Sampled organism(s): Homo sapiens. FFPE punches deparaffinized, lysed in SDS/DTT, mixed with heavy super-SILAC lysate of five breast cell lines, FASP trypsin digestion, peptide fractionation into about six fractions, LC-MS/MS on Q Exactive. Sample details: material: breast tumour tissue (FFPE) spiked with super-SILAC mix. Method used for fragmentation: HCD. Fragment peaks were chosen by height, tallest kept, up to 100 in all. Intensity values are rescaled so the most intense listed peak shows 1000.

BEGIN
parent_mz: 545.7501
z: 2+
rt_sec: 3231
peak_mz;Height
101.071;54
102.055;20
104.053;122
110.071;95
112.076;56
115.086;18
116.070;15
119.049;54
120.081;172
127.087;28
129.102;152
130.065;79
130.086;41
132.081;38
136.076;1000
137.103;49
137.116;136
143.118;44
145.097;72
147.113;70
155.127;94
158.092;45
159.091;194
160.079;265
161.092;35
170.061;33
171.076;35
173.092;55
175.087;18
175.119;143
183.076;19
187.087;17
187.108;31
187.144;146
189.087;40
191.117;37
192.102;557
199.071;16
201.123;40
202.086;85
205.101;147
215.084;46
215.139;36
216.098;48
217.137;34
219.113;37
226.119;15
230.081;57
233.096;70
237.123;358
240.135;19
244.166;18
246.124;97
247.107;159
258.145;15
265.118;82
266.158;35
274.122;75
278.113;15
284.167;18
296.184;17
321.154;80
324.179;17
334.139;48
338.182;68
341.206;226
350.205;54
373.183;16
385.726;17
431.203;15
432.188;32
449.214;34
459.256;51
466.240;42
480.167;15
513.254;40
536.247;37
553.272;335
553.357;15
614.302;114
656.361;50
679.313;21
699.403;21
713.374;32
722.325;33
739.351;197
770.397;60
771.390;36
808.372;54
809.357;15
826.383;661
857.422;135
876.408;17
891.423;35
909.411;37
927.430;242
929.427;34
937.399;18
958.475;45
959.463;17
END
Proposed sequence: YTSWSQYR - very high, 99%
Mods: none; Precursor error: -2.1 ppm; Bonds covered: 7 of 7; Protein match: Chitinase-3-like protein 1 (CHI3L1, P36222); Location: 28-35; Taxon: Homo sapiens; Observed mass: 1089.486 Da
Peak annotations:
136.076 imm(Y)
826.383 y6
237.123 a2
553.272 y4
927.430 y7
739.351 y5
159.091 imm(W)
247.107 b2-H2O
175.119 y1
265.118 b2
321.154 y2-NH3
338.182 y2
101.071 imm(Q)
808.372 y6-H2O
216.098 internal SQ
334.139 b3-H2O
158.092 y1-NH3
466.240 y3
189.087 internal TS
536.247 y4-NH3
909.411 y7-H2O
161.092 internal TS-CO
171.076 internal TS-H2O
449.214 y3-NH3
722.325 y5-NH3
809.357 y6-NH3